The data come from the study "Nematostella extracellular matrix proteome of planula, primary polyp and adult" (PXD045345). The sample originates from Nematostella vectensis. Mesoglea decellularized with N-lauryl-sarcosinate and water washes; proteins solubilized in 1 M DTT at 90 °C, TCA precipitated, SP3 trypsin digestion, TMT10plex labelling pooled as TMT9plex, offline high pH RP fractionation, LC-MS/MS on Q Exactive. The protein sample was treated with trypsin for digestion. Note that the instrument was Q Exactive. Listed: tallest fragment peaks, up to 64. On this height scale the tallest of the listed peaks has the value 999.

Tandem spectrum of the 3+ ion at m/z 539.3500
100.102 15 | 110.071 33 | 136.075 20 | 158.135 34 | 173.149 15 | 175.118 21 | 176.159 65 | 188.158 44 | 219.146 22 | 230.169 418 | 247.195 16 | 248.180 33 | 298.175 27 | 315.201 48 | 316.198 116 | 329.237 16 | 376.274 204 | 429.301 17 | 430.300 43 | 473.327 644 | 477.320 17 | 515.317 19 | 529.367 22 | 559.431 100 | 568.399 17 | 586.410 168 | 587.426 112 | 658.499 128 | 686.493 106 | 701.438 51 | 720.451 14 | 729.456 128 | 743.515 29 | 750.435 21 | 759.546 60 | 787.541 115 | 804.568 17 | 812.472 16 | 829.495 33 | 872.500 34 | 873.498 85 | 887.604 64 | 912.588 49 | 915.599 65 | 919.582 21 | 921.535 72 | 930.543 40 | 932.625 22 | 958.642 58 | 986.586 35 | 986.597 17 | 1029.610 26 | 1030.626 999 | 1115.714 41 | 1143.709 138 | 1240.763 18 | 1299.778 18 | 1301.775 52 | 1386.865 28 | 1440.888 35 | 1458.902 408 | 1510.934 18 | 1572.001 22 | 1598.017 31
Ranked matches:
- [+229.1629]-K[+229.1629]VTQDLPK[+229.1629] 0.99
Chemical formula: C65[13C]12H133N14[15N]3O19 | Precursor error: +0.3 ppm | Matched intensity: 66% | Backbone bonds with an ion: 7 of 7 | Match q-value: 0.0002 | Precursor neutral mass: 1615.028 Da | Residues the ladder does not order: none
Assignments:
230.169 → whole tag
376.274 → y1
473.327 → y2
559.431 → a1
568.399 → y3-H2O
586.410 → y3
587.426 → b1
658.499 → a2
686.493 → b2
701.438 → y4
759.546 → a3
787.541 → b3
812.472 → y5-NH3
829.495 → y5
887.604 → a4
915.599 → b4
930.543 → y6
1029.610 → y7
1030.626 → b5
1115.714 → a6
1143.709 → b6
1240.763 → b7